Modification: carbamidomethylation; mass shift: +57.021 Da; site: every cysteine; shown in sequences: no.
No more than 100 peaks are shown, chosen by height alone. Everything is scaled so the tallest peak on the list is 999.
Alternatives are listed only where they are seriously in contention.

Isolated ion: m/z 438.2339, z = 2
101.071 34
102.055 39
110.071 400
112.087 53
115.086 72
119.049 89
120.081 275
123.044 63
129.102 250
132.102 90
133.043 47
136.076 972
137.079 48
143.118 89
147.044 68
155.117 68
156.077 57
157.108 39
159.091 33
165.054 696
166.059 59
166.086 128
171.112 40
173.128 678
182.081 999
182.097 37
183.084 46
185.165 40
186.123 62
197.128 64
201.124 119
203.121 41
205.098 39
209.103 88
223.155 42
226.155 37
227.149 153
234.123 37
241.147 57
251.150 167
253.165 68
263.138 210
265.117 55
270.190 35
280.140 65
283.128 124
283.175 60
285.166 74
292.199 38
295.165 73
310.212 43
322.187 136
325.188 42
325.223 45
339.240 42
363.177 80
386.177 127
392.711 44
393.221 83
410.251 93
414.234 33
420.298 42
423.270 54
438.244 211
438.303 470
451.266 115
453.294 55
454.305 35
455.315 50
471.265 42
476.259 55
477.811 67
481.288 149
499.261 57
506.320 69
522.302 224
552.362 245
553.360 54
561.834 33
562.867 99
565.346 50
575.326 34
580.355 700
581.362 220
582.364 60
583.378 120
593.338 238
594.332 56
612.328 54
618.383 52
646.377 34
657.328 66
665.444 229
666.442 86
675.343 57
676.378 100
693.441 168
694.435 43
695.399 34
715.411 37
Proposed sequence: SLLHAATY, probable, 95%
Modifications: none | Elemental formula: C40H62N10O12 | Calculated mass: 874.4549 Da | Error: -1.8 ppm | Share of listed intensity explained: 37% | Bond coverage: 5 of 7 | Source protein: Transmembrane protein 33 (TMEM33, P57088) | Residues: 119-126 | Taxon: Homo sapiens | Order taken from the database: S1-L2, L3-H4
Peaks accounted for:
ion	m/z
y1	182.081
Imm-Y	136.076
a2	173.128
Imm-H	110.071
b6	593.338
b5	522.302
internal LHA	322.187
y2	283.128
b2	201.124
b4	451.266
b7-H2O	676.378
internal LHAA	393.221
y6-H2O	657.328
internal HAA	280.140
y6	675.343
y2-H2O	265.117
a4	423.270
a6	565.346
Imm-Y M+1	137.079
y1 M+1	183.084
b6-H2O	575.326

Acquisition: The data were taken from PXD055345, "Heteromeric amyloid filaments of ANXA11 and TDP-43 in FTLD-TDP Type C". The sample material stems from Homo sapiens. Sample conditions: material: prefrontal cortex, sarkosyl-insoluble filament extract; clinical group: FTLD-TDP type C; extract: sarkosyl-insoluble, chymotrypsin digest; fraction: 2. Digested with chymotrypsin. Fragmentation was carried out by HCD, with Q Exactive Plus as the instrument.